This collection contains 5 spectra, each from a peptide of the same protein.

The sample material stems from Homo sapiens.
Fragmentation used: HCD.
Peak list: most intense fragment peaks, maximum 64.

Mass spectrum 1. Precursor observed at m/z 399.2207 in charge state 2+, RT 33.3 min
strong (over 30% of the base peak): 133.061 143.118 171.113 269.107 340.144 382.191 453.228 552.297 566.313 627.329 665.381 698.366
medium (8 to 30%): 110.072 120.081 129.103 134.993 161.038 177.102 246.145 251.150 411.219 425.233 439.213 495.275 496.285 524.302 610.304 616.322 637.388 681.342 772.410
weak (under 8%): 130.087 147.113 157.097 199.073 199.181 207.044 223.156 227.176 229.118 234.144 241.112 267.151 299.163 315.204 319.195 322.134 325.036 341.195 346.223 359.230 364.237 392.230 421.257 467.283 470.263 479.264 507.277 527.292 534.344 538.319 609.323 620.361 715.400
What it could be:
* VAMHILN [confident]
Peak annotations: y1 (133.061), a2 (143.118), b5 (552.297), internal-MHI (382.191), internal-AMHI (453.228), internal-AMH (340.144), y6 (698.366), internal-MH (269.107), b6 (665.381), y5 (627.329), b2 (171.113), b4 (439.213), internal-MHIL (495.275), y6-NH3 (681.342), a5 (524.302), y5-NH3 (610.304), y4 (496.285), immonium H (110.072), internal-HI (251.150), a6 (637.388), y2 (246.145), a4 (411.219), internal-IL (227.176), y2-NH3 (229.118), internal-HI-CO (223.156), y4-NH3 (479.264), y3 (359.230), internal-HIL (364.237), internal-IL-CO (199.181), internal-MH-CO (241.112)

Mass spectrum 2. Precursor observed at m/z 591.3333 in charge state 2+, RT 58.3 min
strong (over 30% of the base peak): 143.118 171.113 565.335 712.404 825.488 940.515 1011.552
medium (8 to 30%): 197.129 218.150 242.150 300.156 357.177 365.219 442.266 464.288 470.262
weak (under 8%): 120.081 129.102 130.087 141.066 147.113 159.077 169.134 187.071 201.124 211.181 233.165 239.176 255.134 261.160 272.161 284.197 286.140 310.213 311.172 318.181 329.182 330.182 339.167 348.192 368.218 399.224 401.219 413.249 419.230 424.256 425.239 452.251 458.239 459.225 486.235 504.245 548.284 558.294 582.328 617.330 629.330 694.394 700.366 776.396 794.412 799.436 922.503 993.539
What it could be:
* GLADIFTVFAK [confident]
Peak annotations: y6 (712.404), a2 (143.118), y9 (1011.552), b2 (171.113), y8 (940.515), y7 (825.488), y5 (565.335), b4 (357.177), y3 (365.219), b3 (242.150), a5 (442.266), b5 (470.262), y4 (464.288), y2 (218.150), internal-LAD (300.156), y1 (147.113), b5-H2O (452.251), b4-H2O (339.167), y6-H2O (694.394), precursor-H2O++ (582.328), internal-AD (187.071), y2-NH3 (201.124), y1-H2O (129.102), y1-NH3 (130.087), internal-TVFA (419.230), immonium F (120.081), y3-NH3 (348.192), y9-H2O (993.539), b7-H2O (700.366), internal-IF-CO (233.165), a4 (329.182), b8-H2O (799.436), internal-IF (261.160), y8-H2O (922.503), b6 (617.330), internal-AD-CO (159.077), internal-VFA (318.181), y7++ (413.249)

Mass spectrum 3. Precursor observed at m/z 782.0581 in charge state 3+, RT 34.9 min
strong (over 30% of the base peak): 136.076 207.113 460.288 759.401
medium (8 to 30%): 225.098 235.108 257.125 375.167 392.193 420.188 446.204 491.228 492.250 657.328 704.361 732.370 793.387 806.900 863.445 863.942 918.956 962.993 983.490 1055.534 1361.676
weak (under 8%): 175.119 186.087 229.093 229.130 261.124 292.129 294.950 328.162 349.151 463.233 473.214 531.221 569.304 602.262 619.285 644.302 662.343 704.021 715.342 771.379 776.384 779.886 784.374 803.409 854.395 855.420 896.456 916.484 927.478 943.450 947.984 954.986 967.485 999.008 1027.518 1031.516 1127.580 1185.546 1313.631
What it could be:
* YAGGAAQLALDKSDSHPSDALTR [confident]
Peak annotations: y7 (759.401), a2 (207.113), immonium Y (136.076), y4 (460.288), b2 (235.108), y21++ (1055.534), a5 (392.193), y18++ (962.993), internal-SH (225.098), b5 (420.188), y9++ (492.250), b14 (1361.676), y12++ (657.328), y16++ isotope (863.942), y15++ (806.900), b16++ (793.387), y21+++ isotope (704.361), b8 (732.370), b6 (491.228), internal-AGGA (257.125), y16++ (863.445), y9 (983.490), y17-NH3++ (918.956), b7 (619.285), b8-NH3 (715.342), y1 (175.119), a6 (463.233), y14++ (771.379), b9 (803.409), y11 (1185.546), y17++ (927.478), b11 (1031.516), internal-GAAQ (328.162), internal-AGG (186.087), b7-NH3 (602.262), y21+++ (704.021), y6 (662.343), y8 (896.456), b4 (349.151), b3 (292.129), precursor-NH3+++ (776.384), b10 (916.484), y12 (1313.631), b16-H2O++ (784.374), b6-H2O (473.214)

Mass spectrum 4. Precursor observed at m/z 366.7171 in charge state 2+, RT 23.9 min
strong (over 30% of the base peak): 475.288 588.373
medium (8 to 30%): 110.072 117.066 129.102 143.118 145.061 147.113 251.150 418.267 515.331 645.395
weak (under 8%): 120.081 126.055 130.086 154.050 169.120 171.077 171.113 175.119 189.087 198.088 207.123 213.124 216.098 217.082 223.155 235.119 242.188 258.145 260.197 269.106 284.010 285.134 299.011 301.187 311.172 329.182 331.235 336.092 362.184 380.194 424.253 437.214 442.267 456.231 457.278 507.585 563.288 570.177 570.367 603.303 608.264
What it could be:
* SGLGSALK [confident]
Peak annotations: y5 (475.288), y6 (588.373), b2 (145.061), y7 (645.395), a2 (117.066), y1 (147.113), internal-GL-CO (143.118), y4 (418.267), y1-H2O (129.102), y5-H2O (457.278), y2 (260.197), internal-GSA-H2O (198.088), b3 (258.145), internal-LGSA (329.182), internal-GL (171.113), y1-NH3 (130.086), internal-GSA (216.098), y3 (331.235), y6-H2O (570.367), y2-H2O (242.188)

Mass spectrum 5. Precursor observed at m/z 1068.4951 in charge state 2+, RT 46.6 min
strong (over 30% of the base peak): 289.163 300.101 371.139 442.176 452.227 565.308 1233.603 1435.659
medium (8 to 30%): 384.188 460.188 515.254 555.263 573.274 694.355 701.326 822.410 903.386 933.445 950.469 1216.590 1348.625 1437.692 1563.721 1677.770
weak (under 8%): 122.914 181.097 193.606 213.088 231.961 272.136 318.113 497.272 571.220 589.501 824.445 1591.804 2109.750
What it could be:
* EGMAALQSDPWQQELYRN [confident]
Peak annotations: y9 (1233.603), b5-H2O (442.176), y3 (452.227), b4-H2O (371.139), y4 (565.308), y11 (1435.659), y2 (289.163), b3-H2O (300.101), b6 (573.274), y6 (822.410), y10 (1348.625), b9 (903.386), b6-H2O (555.263), y5 (694.355), b7 (701.326), y7 (950.469), b5 (460.188), y12 (1563.721), y7-NH3 (933.445), y9-NH3 (1216.590), b3 (318.113), y2-NH3 (272.136), internal-DP (213.088)

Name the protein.
Very long-chain specific acyl-CoA dehydrogenase, mitochondrial (ACADVL, P49748).

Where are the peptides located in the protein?
YAGGAAQLALDKSDSHPSDALTR (40-62), GLADIFTVFAK (254-264), VAMHILN (332-338), SGLGSALK (485-492), EGMAALQSDPWQQELYRN (616-633).

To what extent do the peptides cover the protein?
They cover 10% of the protein, 67 of its 655 residues.